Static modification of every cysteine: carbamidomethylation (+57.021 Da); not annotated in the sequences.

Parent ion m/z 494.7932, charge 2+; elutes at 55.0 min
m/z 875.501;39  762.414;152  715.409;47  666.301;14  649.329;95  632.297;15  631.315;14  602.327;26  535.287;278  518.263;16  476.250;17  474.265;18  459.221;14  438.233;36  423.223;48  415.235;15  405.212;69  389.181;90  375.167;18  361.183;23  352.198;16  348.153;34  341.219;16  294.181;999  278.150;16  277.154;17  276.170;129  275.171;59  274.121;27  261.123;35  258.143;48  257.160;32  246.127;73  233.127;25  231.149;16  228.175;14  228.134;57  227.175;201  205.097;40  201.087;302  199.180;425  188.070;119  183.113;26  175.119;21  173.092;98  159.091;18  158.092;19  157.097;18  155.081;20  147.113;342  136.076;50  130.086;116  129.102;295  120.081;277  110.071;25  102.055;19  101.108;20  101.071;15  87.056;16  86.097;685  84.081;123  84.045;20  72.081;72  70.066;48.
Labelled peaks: 86.097 [imm(L/I)], 199.180 [a2], 147.113 [y1], 129.102 [y1-18], 535.287 [y4], 227.175 [b2], 762.414 [y6], 84.081 [imm(K-17)], 130.086 [y1-17], 649.329 [y5], 389.181 [PYQ internal], 275.171 [y2], 228.134 [LN internal], 136.076 [imm(Y)], 258.143 [y2-17], 70.066 [imm(P)], 875.501 [y7], 438.233 [y3], 261.123 [PY internal], 257.160 [y2-18], 233.127 [PY-28 internal], 101.108 [imm(K)], 84.045 [imm(Q-17)], 375.167 [NPY internal], 87.056 [imm(N)], 341.219 [LLN internal], 518.263 [y4-17], 101.071 [imm(Q)], 632.297 [y5-17]
Sequence: LLLNPYQK [0.99]
Elemental formula: C47H77N11O12
Calculated mass: 987.5753 Da
Error: -3.5 ppm
Backbone bonds with an ion: 7 of 7
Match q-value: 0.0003
From protein: DUF4838 domain-containing protein (PBR_1987, D8DWF5)
Species: Segatella baroniae
Neutral mass: 987.572 Da
Order not fixed by the main ion series: none

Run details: The material is from Segatella baroniae B14. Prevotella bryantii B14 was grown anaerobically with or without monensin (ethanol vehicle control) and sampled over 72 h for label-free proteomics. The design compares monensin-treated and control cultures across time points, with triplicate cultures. Sample conditions: strain: B14; material: cells; medium: M2-B. For digestion, trypsin was used. Spectra were recorded on Q Exactive HF using HCD fragmentation.